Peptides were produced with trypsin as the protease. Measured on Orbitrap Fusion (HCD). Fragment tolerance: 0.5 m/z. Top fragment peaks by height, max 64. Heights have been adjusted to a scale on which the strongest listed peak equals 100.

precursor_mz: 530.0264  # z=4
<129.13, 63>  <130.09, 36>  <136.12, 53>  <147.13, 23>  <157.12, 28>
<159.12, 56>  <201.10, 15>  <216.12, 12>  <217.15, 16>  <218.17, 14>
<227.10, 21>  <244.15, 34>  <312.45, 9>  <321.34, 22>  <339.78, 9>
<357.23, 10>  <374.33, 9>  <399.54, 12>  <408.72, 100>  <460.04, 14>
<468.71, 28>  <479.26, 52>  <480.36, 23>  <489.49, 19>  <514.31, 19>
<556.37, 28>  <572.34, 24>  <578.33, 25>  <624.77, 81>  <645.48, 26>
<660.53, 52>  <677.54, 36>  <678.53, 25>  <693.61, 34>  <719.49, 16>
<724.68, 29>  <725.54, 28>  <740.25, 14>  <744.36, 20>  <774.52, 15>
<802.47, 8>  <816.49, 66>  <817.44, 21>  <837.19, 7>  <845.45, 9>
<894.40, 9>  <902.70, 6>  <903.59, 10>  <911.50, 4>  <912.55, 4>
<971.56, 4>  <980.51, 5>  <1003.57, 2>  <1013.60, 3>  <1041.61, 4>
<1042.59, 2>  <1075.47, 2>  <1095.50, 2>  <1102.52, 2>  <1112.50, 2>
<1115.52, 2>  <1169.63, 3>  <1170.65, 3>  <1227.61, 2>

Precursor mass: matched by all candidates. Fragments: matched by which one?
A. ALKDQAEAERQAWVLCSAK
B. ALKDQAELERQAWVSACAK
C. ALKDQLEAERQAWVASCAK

The answer is C, ALKDQLEAERQAWVASCAK. The b and y ion matches total 8 for A, 14 for B and 17 for C.

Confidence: 99%
Labelled peaks:
y(1)-H2O 129.13
y(1) 147.13
a(2) or b(3)++ 157.12
imm W 159.12
y(2)-NH3 201.10
y(2) 218.17
y(5) 479.26
y(5) isotope 480.36
b(13)+++ 514.31
b(5) 556.37
y(6) 578.33
y(11)++ 624.77
y(12)++ 660.53
b(12)++ 677.54
y(13)++ 724.68
y(15)++ 845.45
b(9)-H2O 980.51
y(10)-NH3 1102.52